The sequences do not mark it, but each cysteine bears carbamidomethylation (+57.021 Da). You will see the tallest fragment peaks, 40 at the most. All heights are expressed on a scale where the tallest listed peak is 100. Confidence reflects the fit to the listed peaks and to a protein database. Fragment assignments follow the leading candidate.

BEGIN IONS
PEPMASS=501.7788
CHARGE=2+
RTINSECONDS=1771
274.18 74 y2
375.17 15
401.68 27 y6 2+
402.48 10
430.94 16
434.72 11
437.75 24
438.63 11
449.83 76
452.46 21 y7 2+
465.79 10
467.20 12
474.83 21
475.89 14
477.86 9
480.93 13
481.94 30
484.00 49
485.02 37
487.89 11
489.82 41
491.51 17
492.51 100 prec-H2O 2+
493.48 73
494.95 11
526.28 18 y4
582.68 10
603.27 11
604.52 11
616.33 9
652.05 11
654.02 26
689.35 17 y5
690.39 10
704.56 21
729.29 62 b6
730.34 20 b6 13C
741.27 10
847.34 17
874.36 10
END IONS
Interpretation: VTLYHDVR 0.98
Modified residues: none | Elemental formula: C45H71N13O13 | Precursor error: +13.6 ppm | Intensity explained: 34% | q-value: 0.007 | Measured neutral mass: 1001.543 Da

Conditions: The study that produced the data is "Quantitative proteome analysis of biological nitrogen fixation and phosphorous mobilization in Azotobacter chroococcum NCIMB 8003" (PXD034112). Sample details: organism: Azotobacter chroococcum; strain: NCIMB 8003; material: cells. The protein sample was treated with trypsin for digestion. Acquisition details: instrument Orbitrap Fusion, fragmentation CID. Expect fragment mass errors of up to 0.5 m/z.